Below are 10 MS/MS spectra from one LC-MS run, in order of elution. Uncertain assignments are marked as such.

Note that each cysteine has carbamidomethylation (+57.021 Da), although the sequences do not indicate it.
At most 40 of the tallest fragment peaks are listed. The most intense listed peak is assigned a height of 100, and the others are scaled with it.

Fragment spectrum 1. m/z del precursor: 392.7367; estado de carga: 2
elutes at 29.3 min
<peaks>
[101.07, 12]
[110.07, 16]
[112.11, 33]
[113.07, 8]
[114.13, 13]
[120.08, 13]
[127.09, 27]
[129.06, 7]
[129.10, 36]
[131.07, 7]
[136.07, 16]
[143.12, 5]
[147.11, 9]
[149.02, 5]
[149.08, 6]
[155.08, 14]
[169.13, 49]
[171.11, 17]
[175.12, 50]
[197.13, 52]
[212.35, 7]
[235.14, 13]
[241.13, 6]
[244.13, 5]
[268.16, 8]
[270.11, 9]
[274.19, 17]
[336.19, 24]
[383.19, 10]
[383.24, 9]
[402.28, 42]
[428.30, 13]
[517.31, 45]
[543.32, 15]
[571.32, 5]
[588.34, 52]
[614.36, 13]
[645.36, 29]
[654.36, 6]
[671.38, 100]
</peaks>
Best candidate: none found

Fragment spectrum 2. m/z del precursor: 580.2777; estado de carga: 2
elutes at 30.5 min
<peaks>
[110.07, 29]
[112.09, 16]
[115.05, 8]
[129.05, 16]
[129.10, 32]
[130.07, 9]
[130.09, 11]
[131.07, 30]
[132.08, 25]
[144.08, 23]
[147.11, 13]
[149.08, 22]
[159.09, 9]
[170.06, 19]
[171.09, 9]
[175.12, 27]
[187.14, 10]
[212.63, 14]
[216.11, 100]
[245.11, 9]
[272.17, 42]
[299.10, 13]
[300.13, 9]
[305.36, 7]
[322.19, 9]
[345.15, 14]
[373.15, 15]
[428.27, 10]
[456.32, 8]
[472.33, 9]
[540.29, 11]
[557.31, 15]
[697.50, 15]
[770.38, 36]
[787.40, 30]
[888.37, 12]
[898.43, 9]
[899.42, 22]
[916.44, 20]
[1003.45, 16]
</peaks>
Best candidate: GWETEERPR (confident)
Assignments: 112.09 is imm(R-NH3), 159.09 is imm(W), 175.12 is y1, 216.11 is a2, 272.17 is y2, 345.15 is a3, 373.15 is b3, 428.27 is y3, 540.29 is y4-NH3, 557.31 is y4, 770.38 is y6-NH3, 787.40 is y6, 888.37 is b7, 898.43 is y7-H2O, 899.42 is y7-NH3, 916.44 is y7

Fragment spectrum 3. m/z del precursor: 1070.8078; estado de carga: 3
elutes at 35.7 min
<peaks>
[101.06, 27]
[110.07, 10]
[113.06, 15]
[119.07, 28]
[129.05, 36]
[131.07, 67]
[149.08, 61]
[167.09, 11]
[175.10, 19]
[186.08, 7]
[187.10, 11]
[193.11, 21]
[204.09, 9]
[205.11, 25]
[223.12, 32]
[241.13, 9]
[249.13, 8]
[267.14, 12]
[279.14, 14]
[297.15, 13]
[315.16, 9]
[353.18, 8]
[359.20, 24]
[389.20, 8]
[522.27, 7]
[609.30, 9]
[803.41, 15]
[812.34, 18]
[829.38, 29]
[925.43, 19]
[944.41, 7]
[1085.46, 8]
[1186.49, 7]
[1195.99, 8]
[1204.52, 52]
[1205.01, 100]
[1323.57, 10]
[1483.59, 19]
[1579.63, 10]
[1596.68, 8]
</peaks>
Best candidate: TTEDEVHICHNQDGYSYPSRQMVSLED (tentative)
Assignments: 110.07 is imm(H), 812.34 is b7, 925.43 is b8, 1085.46 is b9, 1186.49 is b20-H2O(2+), 1204.52 is b10-H2O, 1579.63 is b13

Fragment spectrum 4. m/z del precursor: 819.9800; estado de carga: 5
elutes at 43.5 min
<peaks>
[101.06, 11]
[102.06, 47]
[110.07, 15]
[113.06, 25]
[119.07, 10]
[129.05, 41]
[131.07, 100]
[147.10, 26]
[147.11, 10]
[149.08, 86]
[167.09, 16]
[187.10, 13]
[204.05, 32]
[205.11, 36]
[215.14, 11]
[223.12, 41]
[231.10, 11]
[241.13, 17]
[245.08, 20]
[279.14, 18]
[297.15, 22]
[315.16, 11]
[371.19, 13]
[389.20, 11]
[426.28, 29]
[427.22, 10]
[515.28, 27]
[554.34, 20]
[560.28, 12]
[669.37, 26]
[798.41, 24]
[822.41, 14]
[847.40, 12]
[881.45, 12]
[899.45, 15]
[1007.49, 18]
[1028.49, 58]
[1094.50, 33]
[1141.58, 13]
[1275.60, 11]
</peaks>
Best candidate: RGLVQDKTELEDEN[Deamidated]QEGMTVHSSVHSNNLNSMPAAEK (doubtful); else RGLVQDKTELEDENQEGMTVHSSVHSNNLNSMPAAEK as its M+1 isotope (doubtful); else RGLVQDKTELEDENQ[Deamidated]EGMTVHSSVHSNNLNSMPAAEK (doubtful)
The 1 Da shift has two readings: isotope or deamidation.
Assignments (top candidate): 102.06 is imm(E), 110.07 is imm(H), 147.11 is y1, 426.28 is b4, 515.28 is y5, 554.34 is b5, 669.37 is b6, 847.40 is y8, 1275.60 is y12

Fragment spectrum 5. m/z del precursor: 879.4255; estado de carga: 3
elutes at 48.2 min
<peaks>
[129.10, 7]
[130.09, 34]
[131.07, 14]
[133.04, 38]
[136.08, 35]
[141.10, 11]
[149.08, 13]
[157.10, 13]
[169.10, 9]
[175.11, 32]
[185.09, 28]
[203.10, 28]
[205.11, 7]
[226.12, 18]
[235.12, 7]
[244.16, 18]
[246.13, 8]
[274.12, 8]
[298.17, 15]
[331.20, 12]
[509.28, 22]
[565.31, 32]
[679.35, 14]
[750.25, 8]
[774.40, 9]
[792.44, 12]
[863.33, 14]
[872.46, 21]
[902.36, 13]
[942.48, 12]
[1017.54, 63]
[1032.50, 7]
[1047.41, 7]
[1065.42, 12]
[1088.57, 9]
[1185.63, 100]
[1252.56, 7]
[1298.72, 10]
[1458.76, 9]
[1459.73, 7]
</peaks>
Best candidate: TTLSN[Ammonia-loss]GGCQYLCLPAPQINPHSPK (tentative); else TTLSNGGCQ[Ammonia-loss]YLCLPAPQINPHSPK (doubtful)
The doubt is over which residue is modified.
Assignments (top candidate): 129.10 is y1-H2O, 130.09 is y1-NH3, 133.04 is imm(C(cam)), 136.08 is imm(Y), 141.10 is int. PA-CO, 157.10 is y3-H2O(2+), 169.10 is int. PA, 175.11 is a2, 185.09 is b2-H2O, 203.10 is b2, 226.12 is y4-NH3(2+), 235.12 is int. PH, 244.16 is y2, 246.13 is int. LC-CO, 274.12 is int. LC, 298.17 is b3-H2O, 331.20 is y3, 509.28 is y9(2+), 565.31 is y5, 679.35 is y6, 902.36 is b9, 1017.54 is y9, 1047.41 is b10-H2O, 1065.42 is b10, 1088.57 is y10, 1185.63 is y11, 1298.72 is y12, 1458.76 is y13

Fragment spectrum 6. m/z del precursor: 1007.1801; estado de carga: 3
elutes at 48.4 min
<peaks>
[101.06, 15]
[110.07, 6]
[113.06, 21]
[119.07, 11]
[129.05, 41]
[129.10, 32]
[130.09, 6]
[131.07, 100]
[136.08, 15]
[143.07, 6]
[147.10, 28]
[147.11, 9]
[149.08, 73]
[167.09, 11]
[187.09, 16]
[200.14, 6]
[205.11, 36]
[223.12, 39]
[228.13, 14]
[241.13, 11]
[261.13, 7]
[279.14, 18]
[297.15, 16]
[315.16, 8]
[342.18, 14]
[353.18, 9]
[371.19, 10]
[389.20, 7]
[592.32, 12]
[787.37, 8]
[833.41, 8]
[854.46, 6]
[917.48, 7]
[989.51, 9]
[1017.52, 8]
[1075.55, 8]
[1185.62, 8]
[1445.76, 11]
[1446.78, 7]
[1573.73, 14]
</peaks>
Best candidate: VQNIHPVESAKIEPPDTGLYYDEYLK as its M+1 isotope (fairly confident)
Assignments: 110.07 is imm(H), 129.10 is y1-H2O, 130.09 is y1-NH3, 136.08 is imm(Y), 147.11 is y1, 200.14 is a2, 228.13 is b2, 342.18 is b3, 592.32 is b5, 787.37 is y13(2+), 917.48 is b8, 1075.55 is b10, 1185.62 is b11-H2O, 1445.76 is b13, 1573.73 is y13

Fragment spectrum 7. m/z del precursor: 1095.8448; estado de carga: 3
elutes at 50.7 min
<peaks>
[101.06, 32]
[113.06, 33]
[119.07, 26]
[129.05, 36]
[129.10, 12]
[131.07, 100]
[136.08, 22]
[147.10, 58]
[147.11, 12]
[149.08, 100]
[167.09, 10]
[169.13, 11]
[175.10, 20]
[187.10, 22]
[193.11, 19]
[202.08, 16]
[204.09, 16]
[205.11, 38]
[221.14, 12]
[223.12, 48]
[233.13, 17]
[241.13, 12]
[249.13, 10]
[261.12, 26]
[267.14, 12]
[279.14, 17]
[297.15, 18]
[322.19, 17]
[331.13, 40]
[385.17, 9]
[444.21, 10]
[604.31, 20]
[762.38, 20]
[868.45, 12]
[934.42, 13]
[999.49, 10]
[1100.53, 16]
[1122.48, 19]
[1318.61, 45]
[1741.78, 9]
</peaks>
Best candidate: SNEIPTKNIEGQMTPYYPVGMGN[Deamidated]GTPCSLK as its M+1 isotope (leaning)
Assignments: 129.10 is y1-H2O, 136.08 is imm(Y), 147.11 is y1, 202.08 is b2, 331.13 is b3, 444.21 is b4, 604.31 is y5, 762.38 is y7, 934.42 is y9, 1122.48 is y11, 1318.61 is y13, 1741.78 is y16

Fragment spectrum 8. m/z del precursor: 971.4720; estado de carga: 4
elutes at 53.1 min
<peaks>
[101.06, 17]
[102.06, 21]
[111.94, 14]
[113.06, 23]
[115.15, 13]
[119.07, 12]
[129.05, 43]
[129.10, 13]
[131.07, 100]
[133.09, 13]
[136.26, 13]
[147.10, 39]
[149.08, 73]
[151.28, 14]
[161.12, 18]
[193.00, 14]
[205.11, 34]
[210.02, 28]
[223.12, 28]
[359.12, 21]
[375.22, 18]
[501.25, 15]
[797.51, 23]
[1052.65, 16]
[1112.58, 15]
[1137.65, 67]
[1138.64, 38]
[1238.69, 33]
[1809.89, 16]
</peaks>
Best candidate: KTEAEEEEDGDRGDGSVGLDENVLVTPDQPILVEVK as its M+1 isotope (doubtful); else KTEAEEEEDGDRGDGSVGLDEN[Deamidated]VLVTPDQPILVEVK (doubtful)
The 1 Da shift has two readings: isotope or deamidation.
Assignments (top candidate): 102.06 is imm(E), 129.10 is y1-H2O, 375.22 is y3, 797.51 is y7, 1137.65 is y10, 1238.69 is y11

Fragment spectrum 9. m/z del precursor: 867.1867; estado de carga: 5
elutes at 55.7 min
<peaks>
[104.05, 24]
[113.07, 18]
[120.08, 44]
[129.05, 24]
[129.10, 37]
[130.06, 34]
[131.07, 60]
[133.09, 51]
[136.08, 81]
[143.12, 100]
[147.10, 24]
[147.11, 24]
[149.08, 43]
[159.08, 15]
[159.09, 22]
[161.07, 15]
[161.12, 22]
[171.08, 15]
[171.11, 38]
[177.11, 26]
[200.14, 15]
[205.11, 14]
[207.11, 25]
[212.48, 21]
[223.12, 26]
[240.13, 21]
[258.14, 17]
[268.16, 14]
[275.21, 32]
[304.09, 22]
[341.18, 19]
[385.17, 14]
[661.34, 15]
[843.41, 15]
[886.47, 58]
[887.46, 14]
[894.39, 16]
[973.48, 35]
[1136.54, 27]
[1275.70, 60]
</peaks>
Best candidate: GISTSAASPAVGTVGMDMDEDDDFSKWNFYYSPQSSPDKK as its M+1 isotope (tentative); else GISTSAASPAVGTVGMDMDEDDDFSKWN[Deamidated]FYYSPQSSPDKK (doubtful)
The 1 Da shift has two readings: isotope or deamidation.
Assignments (top candidate): 104.05 is imm(M), 120.08 is imm(F), 129.10 is y1-H2O, 136.08 is imm(Y), 143.12 is a2, 147.11 is y1, 159.08 is int. SA, 159.09 is imm(W), 171.11 is b2, 240.13 is b3-H2O, 258.14 is b3, 268.16 is int. PAV, 275.21 is y2, 304.09 is int. GMD, 341.18 is b4-H2O, 661.34 is y6, 843.41 is b10, 886.47 is y8, 973.48 is y9, 1136.54 is y10

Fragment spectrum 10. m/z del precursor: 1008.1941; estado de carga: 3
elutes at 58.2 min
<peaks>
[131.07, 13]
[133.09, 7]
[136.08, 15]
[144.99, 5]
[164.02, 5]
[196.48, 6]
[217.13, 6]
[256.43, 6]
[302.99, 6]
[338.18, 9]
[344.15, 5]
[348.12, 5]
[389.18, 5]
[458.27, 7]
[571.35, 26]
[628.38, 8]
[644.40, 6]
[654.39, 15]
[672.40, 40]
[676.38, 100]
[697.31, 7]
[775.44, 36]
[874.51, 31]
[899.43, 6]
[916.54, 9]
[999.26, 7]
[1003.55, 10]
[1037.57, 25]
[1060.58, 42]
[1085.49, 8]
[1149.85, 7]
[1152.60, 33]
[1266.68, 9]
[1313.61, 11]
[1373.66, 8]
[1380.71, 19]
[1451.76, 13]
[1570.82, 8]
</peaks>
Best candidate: TRTVLTPFSGPPTSQADLDYVVPQIYR as its M+1 isotope (confident)
Assignments: 136.08 is imm(Y), 338.18 is y2, 344.15 is int. DLD, 389.18 is int. PFSG, 458.27 is b4, 571.35 is b5, 644.40 is a6, 654.39 is b6-H2O, 672.40 is b6, 676.38 is y5, 775.44 is y6, 874.51 is y7, 1003.55 is b9, 1037.57 is y8, 1060.58 is b10, 1152.60 is y9, 1380.71 is y11, 1451.76 is y12, 1570.82 is b15

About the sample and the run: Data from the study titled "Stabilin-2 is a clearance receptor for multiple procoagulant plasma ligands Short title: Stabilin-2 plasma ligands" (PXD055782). Sampled organism(s): Homo sapiens. Experimental condition: material: cultured cells incubated with human plasma; treatment: human plasma and biotin (TurboID proximity labeling); extract: streptavidin pull-down of biotinylated proteins. Proteolysis: trypsin. Acquisition details: instrument Q Exactive, fragmentation HCD.